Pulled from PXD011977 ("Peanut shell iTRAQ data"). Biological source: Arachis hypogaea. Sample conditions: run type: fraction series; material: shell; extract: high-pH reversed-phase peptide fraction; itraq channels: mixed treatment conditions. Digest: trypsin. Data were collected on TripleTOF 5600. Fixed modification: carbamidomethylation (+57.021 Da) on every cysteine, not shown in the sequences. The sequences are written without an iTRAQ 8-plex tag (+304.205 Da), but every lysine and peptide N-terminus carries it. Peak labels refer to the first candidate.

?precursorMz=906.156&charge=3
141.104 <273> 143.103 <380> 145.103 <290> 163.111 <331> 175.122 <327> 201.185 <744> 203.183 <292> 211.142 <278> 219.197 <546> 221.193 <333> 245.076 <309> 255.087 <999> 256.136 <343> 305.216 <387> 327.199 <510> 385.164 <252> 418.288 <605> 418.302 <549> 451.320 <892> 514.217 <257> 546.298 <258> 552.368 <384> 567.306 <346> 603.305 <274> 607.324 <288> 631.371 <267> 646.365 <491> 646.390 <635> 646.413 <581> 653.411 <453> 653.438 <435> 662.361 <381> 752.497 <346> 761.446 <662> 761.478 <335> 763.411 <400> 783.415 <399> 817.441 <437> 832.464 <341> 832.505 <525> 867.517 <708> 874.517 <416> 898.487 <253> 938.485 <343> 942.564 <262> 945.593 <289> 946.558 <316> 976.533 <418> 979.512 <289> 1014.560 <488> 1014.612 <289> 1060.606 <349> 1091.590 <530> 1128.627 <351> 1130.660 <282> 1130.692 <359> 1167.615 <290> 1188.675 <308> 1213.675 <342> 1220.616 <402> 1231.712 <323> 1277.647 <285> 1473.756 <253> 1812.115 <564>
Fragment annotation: 305.22 (cleaved tag), 418.30 (b1+), 451.32 (y1+), 552.37 (y2+), 646.41 (b3+), 653.41 (y3+), 752.50 (y4+), 832.51 (b4+), 867.52 (y5+), 945.59 (b5+), 1014.56 (y6+), 1130.66 (b7+), 1213.68 (y9+), 1231.71 (b8+)
Best candidate: IIDWINATNGTAGAFDVTTK
How sure: 99%
Molecular formula: C108[13C]14H194N30[15N]2O37
Backbone bonds with an ion: 13 of 19
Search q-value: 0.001
Source protein: alpha-amylase (Ahy_B03g062616, A0A444ZUQ8)
Organism: Arachis hypogaea
Observed mass: 2715.446 Da
Order taken from the database: I2-D3, N6-A7, N9-T11, A12-A14